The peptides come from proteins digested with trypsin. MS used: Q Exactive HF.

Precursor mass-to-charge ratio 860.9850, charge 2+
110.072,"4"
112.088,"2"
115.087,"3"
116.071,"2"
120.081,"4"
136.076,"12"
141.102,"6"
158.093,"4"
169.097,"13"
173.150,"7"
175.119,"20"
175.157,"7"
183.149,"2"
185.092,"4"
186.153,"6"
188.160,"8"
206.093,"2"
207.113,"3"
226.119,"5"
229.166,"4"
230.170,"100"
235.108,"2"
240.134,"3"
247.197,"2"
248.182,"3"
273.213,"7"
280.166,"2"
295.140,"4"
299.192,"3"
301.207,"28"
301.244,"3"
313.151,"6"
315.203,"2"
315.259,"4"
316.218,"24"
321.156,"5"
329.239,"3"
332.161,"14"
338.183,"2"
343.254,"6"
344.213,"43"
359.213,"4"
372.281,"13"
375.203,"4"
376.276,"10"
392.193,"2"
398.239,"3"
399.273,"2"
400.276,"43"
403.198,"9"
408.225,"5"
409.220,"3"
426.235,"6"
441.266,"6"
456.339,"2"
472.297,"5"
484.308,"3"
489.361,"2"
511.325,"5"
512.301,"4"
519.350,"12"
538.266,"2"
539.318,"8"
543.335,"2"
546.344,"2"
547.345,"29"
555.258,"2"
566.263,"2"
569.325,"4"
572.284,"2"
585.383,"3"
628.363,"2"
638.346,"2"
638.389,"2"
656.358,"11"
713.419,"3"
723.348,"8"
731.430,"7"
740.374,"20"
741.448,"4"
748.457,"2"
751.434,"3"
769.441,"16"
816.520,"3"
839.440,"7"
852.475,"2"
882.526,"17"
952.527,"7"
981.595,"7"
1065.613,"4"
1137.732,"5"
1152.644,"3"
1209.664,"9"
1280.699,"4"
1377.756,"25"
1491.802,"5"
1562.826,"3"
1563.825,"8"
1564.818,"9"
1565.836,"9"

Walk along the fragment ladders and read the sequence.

Converting the precursor at m/z 860.9850 (2+) to neutral mass gives 1719.955 Da.

The y series is read from the C-terminus and starts from water plus a proton (19.018):
y1 175.119: +156.101 = R
y2 338.183: +163.064 = Y
y3 409.220: +71.037 = A
y4 572.284: +163.064 = Y
y6 740.374: +168.090 = perhaps A + P (order unknown)
y7 839.440: +99.066 = V
y8 952.527: +113.087 = L/I
y9 1065.613: +113.086 = L/I
y10 1152.644: +87.031 = S
y11 1209.664: +57.020 = G
y12 1280.699: +71.035 = A
y13 1377.756: +97.057 = P
The whole peptide (MH+) lies 343.21 above the last y ion, matching N with the terminal +229.16

From the N-terminus, the b series, with one proton (1.007) as its origin:
b1 344.213: +343.206 = N with the terminal +229.16
b2 441.266: +97.053 = P
b3 512.301: +71.035 = A
b4 569.325: +57.024 = G
b5 656.358: +87.033 = S
b6 769.441: +113.083 = L/I
b7 882.526: +113.085 = L/I
b8 981.595: +99.069 = V

Reading, N- to C-terminus: (tmt)-NPAGSLLV[168.090]YAYR (unresolved stretches are given as masses). Mass does not tell L from I, so L stands for either.

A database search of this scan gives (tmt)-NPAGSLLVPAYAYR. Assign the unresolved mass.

PA accounts for the 168.090 gap (calc. 168.090).
Whole peptide: calculated 1719.951 Da, measured 1719.955.

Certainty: 0.99
Marked peaks: 175.119 [y1]; 338.183 [y2]; 409.220 [y3]; 572.284 [y4]; 740.374 [y6]; 839.440 [y7]; 952.527 [y8]; 1065.613 [y9]; 1152.644 [y10]; 1209.664 [y11]; 1280.699 [y12]; 1377.756 [y13]; 344.213 [b1]; 441.266 [b2]; 512.301 [b3]; 569.325 [b4]; 656.358 [b5]; 769.441 [b6]; 882.526 [b7]; 981.595 [b8]; 158.093 [y1-NH3]; 321.156 [y2-NH3]; 392.193 [y3-NH3]; 555.258 [y4-NH3]; 723.348 [y6-NH3]; 638.346 [b5-H2O]; 751.434 [b6-H2O]; 316.218 [a1]; 484.308 [a3]; 628.363 [a5]; 741.448 [a6]; 852.475 [precursor-NH3²⁺]; 226.119 [int(PAG)]; 313.151 [int(PAGS)]; 332.161 [int(PAY)]; 403.198 [int(PAYA)]; 426.235 [int(PAGSL)]; 539.318 [int(PAGSLL)]; 566.263 [int(PAYAY)]; 112.088 [Imm-R-NH3]; 136.076 [Imm-Y]; 230.170 [whole tag]